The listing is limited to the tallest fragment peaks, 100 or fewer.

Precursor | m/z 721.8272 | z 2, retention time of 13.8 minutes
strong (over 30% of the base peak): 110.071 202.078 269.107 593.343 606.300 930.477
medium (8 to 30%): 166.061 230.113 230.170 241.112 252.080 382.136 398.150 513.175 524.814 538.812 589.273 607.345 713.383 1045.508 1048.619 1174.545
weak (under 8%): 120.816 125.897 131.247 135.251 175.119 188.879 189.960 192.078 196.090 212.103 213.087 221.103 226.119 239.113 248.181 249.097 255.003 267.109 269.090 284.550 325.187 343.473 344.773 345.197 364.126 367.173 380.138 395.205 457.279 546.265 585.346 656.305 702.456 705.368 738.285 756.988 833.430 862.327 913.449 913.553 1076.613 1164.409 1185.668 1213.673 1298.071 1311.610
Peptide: MHEDPQVPNYGR (secure)
PTMs: none
Precursor error: -0.7 ppm
Intensity explained: 53%
Cleavages seen: 9 of 11
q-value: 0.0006
Stretches of unproven order: P8-N9, Y10-G11
Marked peaks: 110.071: immonium H, 175.119: y1, 212.103: internal PN, 213.087: internal DP, 226.119: internal PQ, 239.113: internal HE-CO, 241.112: a2, 249.097: internal HE-H2O, 267.109: internal HE, 269.107: b2, 325.187: internal PQV, 364.126: internal HED-H2O, 380.138: b3-H2O, 382.136: internal HED, 395.205: y3, 398.150: b3, 513.175: b4, 589.273: y5-NH3, 606.300: y5, 656.305: y11²⁺, 705.368: y6, 738.285: b6, 833.430: y7, 913.449: y8-NH3, 930.477: y8, 1045.508: y9, 1174.545: y10, 1311.610: y11

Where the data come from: Biological source: Chryseobacterium sp. P567. Experimental condition: strain: WX1; material: cells; time: 24 h; medium: doxycycline degradation medium. The digestion used trypsin. Spectra from Orbitrap Exploris 480, fragmentation method HCD.